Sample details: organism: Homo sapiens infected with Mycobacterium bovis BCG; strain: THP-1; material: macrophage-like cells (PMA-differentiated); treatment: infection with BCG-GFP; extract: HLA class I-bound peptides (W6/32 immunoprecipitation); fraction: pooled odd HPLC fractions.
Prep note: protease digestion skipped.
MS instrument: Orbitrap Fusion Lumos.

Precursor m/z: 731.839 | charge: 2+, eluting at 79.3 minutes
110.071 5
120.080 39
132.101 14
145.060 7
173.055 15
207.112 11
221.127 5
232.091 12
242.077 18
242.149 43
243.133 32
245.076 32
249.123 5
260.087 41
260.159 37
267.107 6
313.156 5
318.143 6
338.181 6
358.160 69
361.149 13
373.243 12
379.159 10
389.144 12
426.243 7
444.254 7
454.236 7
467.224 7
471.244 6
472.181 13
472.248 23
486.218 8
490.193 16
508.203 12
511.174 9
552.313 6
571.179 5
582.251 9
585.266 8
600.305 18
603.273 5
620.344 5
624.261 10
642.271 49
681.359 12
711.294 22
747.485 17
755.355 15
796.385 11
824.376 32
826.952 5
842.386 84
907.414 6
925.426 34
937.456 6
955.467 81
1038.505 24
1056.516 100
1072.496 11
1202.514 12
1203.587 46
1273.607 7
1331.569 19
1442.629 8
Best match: DGSFTLSLHEDEL
Conf.: firm, 99%
Also possible: none
Elemental formula: C63H95N15O25
Explained intensity: 67%
Bond coverage: 8 of 12
From protein: Galactocerebrosidase (GALC, P54803)
Residues: 451-463
Precursor neutral mass: 1461.663 Da
Order taken from the database: D1-G2, H9-E12
Fragment assignments:
imm. H	110.071
imm. F	120.080
y1	132.101
a2	145.060
b2	173.055
internal FT-28	221.127
a3	232.091
b3-18	242.077
y2-18	243.133
internal ED	245.076
internal FT	249.123
b3	260.087
internal HE	267.107
internal SLH	338.181
y3-18	358.160
b4-18	389.144
internal SLHE	467.224
b5-18	490.193
b5	508.203
internal HEDE	511.174
b6-18	603.273
y5-18	624.261
y5	642.271
y6	755.355
y7-18	824.376
y7	842.386
y8-18	937.456
y8	955.467
y9-18	1038.505
y9	1056.516
y10	1203.587
b12	1331.569